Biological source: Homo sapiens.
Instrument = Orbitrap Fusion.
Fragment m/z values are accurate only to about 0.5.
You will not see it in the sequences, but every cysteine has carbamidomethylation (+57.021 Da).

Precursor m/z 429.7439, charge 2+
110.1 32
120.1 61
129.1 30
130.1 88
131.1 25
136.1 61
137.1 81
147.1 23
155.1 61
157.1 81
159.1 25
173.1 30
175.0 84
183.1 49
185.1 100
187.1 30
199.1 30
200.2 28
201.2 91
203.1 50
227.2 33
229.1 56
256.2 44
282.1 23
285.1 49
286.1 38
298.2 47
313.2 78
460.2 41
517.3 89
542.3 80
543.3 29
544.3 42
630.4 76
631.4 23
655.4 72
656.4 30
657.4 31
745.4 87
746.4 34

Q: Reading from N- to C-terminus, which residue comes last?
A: Lysine (K).

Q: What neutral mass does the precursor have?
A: The expression (m/z − 1.00728) × 2 evaluates to 857.473 Da.

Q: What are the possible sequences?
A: IDLGFGTK(+8.01) - 0.99

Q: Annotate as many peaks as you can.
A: 120.1 = immonium F, 137.1 = y1-H2O, 155.1 = y1, 201.2 = a2, 229.1 = b2, 256.2 = y2, 313.2 = y3, 460.2 = y4, 517.3 = y5, 630.4 = y6, 631.4 = y6 isotope, 745.4 = y7, 746.4 = y7 isotope

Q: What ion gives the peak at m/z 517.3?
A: The ion at m/z 517.3 is y5, corresponding to the last 5 residues (GFGTK), charge 1+.